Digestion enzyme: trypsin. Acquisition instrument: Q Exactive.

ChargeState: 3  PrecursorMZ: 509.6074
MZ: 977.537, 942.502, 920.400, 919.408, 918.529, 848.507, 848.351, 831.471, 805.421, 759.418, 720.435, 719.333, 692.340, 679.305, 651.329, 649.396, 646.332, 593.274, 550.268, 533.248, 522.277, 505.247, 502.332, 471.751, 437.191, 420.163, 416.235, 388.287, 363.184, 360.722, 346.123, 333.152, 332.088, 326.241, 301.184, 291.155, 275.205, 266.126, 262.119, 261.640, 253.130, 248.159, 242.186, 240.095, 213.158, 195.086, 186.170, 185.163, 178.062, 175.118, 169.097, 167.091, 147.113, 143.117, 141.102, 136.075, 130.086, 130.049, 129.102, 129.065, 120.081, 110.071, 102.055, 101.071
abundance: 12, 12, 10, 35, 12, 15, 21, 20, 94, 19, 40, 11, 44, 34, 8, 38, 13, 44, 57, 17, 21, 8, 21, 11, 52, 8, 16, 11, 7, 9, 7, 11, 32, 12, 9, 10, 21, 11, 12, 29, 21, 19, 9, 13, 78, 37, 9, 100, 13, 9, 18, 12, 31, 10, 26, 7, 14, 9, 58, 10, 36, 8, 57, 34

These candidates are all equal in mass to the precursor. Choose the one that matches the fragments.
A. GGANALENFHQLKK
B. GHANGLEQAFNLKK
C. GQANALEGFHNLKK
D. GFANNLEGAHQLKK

GHANGLEQAFNLKK, option B. The b and y ion matches total 4 for A, 14 for B, 4 for C and 3 for D.

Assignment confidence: 99%
Fragment assignments: y1-H2O = 129.10, immonium E = 102.06, b6 = 550.27, b5 = 437.19, y6 = 720.44, y5 = 649.40, b2 = 195.09, immonium F = 120.08, immonium Q = 101.07, b7 = 679.31, y1 = 147.11, a6 = 522.28, y4 = 502.33, y2 = 275.21, y7-NH3 = 831.47, b6-NH3 = 533.25, y7-NH3^2+ = 416.24, y7 = 848.51, y1-NH3 = 130.09, a2 = 167.09, y8 = 977.54, internal AFN = 333.15, y3 = 388.29, b3 = 266.13, y6^2+ = 360.72, immonium H = 110.07, b5-NH3 = 420.16